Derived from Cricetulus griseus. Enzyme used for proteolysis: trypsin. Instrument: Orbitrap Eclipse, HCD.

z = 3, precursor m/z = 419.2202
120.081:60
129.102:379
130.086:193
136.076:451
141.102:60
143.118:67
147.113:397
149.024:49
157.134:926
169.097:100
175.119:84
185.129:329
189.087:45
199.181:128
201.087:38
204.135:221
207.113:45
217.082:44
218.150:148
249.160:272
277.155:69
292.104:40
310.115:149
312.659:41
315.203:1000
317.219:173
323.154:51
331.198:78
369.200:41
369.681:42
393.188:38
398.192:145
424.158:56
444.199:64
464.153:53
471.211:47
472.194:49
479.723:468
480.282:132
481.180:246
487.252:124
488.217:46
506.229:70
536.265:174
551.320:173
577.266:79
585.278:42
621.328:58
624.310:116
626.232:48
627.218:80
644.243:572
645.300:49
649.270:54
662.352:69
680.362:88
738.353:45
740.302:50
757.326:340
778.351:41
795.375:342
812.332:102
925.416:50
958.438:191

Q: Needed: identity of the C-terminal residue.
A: K, that is, lysine.

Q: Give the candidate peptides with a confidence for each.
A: ALIYGNHGDPAK 0.99

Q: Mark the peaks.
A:
mz,ion
129.102,y1-H2O
130.086,y1-NH3
136.076,imm. Y
141.102,int. PA-CO
147.113,y1
157.134,a2
169.097,int. PA
185.129,b2
218.150,y2
249.160,int. IY-CO
277.155,int. IY
310.115,int. HGD
312.659,y6++
315.203,y3
369.681,y7++
398.192,y8++
424.158,int. NHGD
471.211,y9-NH3++
472.194,int. YGNH
479.723,y9++
487.252,y5
536.265,y10++
624.310,y6
738.353,y7
778.351,y8-NH3
795.375,y8
958.438,y9
Likely co-fragmented peptide: M(+15.99)KETAEAYLGK (3+), giving y2 204.135, y3 317.219, y4 480.282, b4 506.229, y5 551.320, b5 577.266, y6 680.362